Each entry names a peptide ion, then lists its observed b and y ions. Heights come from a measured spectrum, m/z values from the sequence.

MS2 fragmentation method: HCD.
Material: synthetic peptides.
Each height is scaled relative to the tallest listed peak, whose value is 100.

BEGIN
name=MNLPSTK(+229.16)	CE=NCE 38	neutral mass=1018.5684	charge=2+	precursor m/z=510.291
#1 246.091/89 b2
#2 331.208/25 y4++
#3 359.175/7 b3
#4 376.276/20 y1
#5 387.750/2 y5++
#6 477.323/20 y2
#7 564.355/36 y3
#8 661.408/100 y4
#9 774.492/4 y5
END

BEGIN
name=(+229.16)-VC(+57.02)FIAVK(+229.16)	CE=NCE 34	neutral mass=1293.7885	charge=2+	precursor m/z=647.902
#1 329.239/86 b1
#2 330.236/7 y4++
#3 376.276/100 y1
#4 475.344/42 y2
#5 489.269/39 b2
#6 546.381/70 y3
#7 636.338/49 b3
#8 659.465/33 y4
#9 749.422/44 b4
#10 806.534/28 y5
#11 820.459/48 b5
#12 919.527/40 b6
#13 966.564/68 y6
END

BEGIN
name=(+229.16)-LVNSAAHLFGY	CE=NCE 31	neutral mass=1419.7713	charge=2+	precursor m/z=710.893
#1 182.081/1 y1
#2 239.103/2 y2
#3 343.254/2 b1
#4 386.171/2 y3
#5 442.323/2 b2
#6 461.769/100 b7++
#7 518.311/43 b8++
#8 556.366/2 b3
#9 591.845/15 b9++
#10 620.356/10 b10++
#11 636.314/4 y5
#12 643.398/5 b4
#13 714.435/17 b5
#14 785.472/86 b6
#15 922.531/12 b7
#16 1035.615/1 b8
END

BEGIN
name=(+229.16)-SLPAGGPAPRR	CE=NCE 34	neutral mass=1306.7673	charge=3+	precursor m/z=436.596
#1 175.119/35 y1
#2 214.640/8 y3++
#3 298.685/26 y5++
#4 317.202/12 b1
#5 327.196/18 y6++
#6 331.220/1 y2
#7 355.706/15 y7++
#8 428.273/19 y3
#9 430.286/100 b2
#10 439.751/45 y9++
#11 496.293/9 y10++
#12 499.310/5 y4
#13 527.339/2 b3
#14 567.335/16 b10++
#15 596.363/6 y5
#16 598.376/12 b4
#17 653.384/2 y6
#18 655.398/11 b5
#19 710.406/5 y7
#20 712.419/29 b6
#21 781.443/2 y8
#22 878.495/3 y9
#23 880.509/2 b8
END

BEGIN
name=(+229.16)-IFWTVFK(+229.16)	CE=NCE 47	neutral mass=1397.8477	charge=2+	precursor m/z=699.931
#1 343.254/100 b1
#2 376.276/42 y1
#3 490.323/56 b2
#4 523.344/45 y2
#5 622.413/14 y3
#6 676.402/18 b3
#7 723.460/13 y4
#8 777.450/17 b4
#9 876.518/2 b5
#10 909.540/4 y5
#11 1056.608/3 y6
END

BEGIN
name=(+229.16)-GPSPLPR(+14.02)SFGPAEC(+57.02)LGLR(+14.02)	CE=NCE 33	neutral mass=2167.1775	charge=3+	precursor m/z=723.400
#1 189.135/74 y1
#2 287.192/38 b1
#3 359.240/4 y3
#4 384.244/4 b2
#5 465.247/25 y8++
#6 471.276/31 b3
#7 474.795/20 b7++
#8 493.758/11 y9++
#9 518.311/7 b8++
#10 591.845/7 b9++
#11 620.356/16 b10++
#12 632.355/23 y5
#13 681.413/100 b5
#14 704.401/28 b12++
#15 744.393/11 y13++
#16 761.397/11 y6
#17 768.922/49 b13++
#18 832.435/5 y7
#19 848.938/34 b14++
#20 849.461/41 y15++
#21 905.480/18 b15++
#22 929.487/29 y8
#23 933.990/67 b16++
#24 941.504/43 y17++
#25 986.509/33 y9
#26 990.532/41 b17++
#27 1133.577/16 y10
#28 1220.609/27 y11
END

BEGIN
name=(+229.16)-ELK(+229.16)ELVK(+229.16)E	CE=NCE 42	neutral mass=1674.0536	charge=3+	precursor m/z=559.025
#1 359.213/100 b1
#2 415.281/22 b3++
#3 472.297/35 b2
#4 479.802/97 b4++
#5 505.318/81 y2
#6 536.344/81 b5++
#7 585.879/47 b6++
#8 602.389/23 y6++
#9 604.387/44 y3
#10 658.931/42 y7++
#11 717.471/39 y4
#12 846.513/30 y5
#13 958.597/16 b4
#14 1071.681/17 b5
#15 1170.750/5 b6
END

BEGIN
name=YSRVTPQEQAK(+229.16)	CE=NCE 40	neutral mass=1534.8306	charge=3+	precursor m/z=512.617
#1 224.160/3 y2++
#2 251.103/3 b2
#3 304.164/5 b5++
#4 352.690/10 b6++
#5 376.276/77 y1
#6 407.204/23 b3
#7 416.719/3 b7++
#8 447.313/100 y2
#9 481.241/2 b8++
#10 506.272/9 b4
#11 575.371/32 y3
#12 607.320/68 b5
#13 686.891/2 y10++
#14 704.414/21 y4
#15 832.431/25 b7
#16 961.474/11 b8
END

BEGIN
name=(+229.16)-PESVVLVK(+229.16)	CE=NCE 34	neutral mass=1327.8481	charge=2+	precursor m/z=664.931
#1 327.223/2 b1
#2 376.276/100 y1
#3 456.266/52 b2
#4 475.344/47 y2
#5 543.298/33 b3
#6 588.428/43 y3
#7 642.366/45 b4
#8 687.497/34 y4
#9 741.434/40 b5
#10 786.565/8 y5
#11 854.518/30 b6
#12 873.597/16 y6
#13 953.587/19 b7
#14 1002.640/3 y7
END